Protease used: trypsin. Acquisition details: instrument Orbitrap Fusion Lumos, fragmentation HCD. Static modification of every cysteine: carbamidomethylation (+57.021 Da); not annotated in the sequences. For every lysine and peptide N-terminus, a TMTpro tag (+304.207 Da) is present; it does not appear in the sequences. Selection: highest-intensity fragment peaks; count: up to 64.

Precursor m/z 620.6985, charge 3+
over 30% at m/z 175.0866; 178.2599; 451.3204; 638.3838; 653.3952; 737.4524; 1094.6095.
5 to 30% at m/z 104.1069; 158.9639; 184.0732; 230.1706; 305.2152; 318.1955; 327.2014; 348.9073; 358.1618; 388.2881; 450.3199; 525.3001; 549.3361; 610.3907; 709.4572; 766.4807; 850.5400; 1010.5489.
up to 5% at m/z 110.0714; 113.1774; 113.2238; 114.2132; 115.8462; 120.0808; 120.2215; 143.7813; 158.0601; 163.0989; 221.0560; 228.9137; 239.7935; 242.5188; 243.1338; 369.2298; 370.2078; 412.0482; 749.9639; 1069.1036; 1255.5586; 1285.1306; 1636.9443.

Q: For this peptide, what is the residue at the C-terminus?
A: Residue: lysine (K).

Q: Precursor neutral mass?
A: Take the m/z, subtract 1.00728, multiply what remains by 3, and you get 1859.074 Da.

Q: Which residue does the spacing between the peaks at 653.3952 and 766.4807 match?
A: The difference is 113.0855, which corresponds to leucine or isoleucine (L/I), residue mass 113.0841.

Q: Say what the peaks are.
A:
y1	451.3204
y2	653.3952
y2++	327.2014
y3	766.4807
y5	1010.5489
b2	525.3001
b3	638.3838
b4	737.4524
b5	850.5400
b7	1094.6095
a3	610.3907
a4	709.4572
IE internal	243.1338
IED internal	358.1618
whole tag	305.2152

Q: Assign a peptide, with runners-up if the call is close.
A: GYIVIEDLW[+15.9949]K
Confidence in the match: 90%